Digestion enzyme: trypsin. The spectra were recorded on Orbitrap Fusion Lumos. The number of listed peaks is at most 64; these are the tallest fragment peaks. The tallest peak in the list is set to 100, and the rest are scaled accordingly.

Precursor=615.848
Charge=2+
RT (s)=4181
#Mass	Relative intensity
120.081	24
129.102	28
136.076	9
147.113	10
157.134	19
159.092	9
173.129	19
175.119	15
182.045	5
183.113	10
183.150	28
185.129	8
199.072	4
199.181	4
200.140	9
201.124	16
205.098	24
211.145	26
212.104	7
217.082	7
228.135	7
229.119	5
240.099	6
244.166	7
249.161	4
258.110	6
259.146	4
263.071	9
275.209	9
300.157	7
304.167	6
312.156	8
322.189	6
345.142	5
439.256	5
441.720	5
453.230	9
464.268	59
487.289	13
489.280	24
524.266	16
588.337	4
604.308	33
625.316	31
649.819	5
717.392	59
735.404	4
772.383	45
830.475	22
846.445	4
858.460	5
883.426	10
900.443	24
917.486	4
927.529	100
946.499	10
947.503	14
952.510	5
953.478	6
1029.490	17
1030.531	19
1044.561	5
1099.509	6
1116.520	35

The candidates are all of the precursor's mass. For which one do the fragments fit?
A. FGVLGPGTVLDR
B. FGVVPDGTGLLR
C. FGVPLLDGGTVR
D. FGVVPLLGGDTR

C, FGVPLLDGGTVR. Matched ions (b and y): 5 for A, 5 for B, 9 for C and 5 for D.

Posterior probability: 99%
Peak assignments: y9 927.529 | y7 717.392 | y9 2+ 464.268 | y6 604.308 | y5 489.280 | immonium F 120.081 | b2 205.098 | y8 830.475 | y1 175.119 | b3 304.167 | int(PLLD) 439.256